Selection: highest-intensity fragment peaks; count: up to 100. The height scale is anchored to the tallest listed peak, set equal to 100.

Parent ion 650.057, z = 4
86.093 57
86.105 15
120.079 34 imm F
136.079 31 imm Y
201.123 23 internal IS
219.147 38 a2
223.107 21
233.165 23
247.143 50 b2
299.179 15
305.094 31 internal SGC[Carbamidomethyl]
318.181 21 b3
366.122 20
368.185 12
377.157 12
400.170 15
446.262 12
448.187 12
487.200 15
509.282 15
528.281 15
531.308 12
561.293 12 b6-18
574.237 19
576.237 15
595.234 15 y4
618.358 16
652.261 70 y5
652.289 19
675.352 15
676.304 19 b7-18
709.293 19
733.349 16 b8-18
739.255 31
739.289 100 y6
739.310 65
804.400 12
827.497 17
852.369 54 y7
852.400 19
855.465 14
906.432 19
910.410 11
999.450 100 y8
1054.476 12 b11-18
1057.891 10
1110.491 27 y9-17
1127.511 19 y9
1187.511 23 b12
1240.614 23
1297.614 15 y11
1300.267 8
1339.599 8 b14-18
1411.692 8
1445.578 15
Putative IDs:
  FVAFGGDGASYDIGLQFISGC[Carbamidomethyl]MER | probable, 90%
Mods: carbamidomethylation on C21 | Chemical formula: C115H169N29O36S2 | Matched intensity: 53% | Residues whose order the peaks leave open: F1-V2, F4-D12, G14-L15, C21-R24

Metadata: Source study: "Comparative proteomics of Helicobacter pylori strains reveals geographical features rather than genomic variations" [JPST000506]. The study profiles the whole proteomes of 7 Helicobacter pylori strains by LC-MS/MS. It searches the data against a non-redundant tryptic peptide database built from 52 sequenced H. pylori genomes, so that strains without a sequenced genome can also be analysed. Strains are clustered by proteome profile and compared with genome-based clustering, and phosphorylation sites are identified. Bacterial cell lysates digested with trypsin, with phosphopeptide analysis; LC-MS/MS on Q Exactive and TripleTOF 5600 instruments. The sample: organism: Helicobacter pylori. The digestion used trypsin.